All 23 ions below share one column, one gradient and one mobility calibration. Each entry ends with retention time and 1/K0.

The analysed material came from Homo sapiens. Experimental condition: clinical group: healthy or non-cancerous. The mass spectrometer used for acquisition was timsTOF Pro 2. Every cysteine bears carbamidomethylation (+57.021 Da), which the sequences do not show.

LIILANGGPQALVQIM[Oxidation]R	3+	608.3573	31.1	0.873
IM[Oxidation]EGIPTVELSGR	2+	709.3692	22.0	0.972
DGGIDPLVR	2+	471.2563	17.9	0.781
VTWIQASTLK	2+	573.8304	22.3	0.873
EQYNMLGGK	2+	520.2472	12.9	0.820
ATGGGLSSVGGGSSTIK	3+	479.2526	11.6	0.769
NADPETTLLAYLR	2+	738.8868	35.1	0.997
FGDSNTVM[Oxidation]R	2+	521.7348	7.3	0.827
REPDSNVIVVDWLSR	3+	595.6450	30.7	0.839
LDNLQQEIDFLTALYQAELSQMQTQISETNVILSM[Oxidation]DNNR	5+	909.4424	42.0	1.042
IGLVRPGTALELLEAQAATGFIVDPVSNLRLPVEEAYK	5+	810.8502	41.4	1.022
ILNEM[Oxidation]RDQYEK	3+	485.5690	7.6	0.731
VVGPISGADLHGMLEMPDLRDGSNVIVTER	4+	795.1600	32.1	0.989
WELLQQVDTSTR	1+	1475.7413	27.5	1.546
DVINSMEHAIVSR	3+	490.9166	28.7	0.762
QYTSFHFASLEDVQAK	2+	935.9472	25.1	1.103
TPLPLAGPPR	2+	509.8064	16.1	0.821
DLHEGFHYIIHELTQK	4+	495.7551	31.0	0.797
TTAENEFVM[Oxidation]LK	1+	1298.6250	19.2	1.535
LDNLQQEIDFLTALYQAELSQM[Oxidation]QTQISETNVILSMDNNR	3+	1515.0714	41.9	1.213
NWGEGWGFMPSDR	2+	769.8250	31.8	0.984
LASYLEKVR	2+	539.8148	13.3	0.872
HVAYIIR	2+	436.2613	9.3	0.810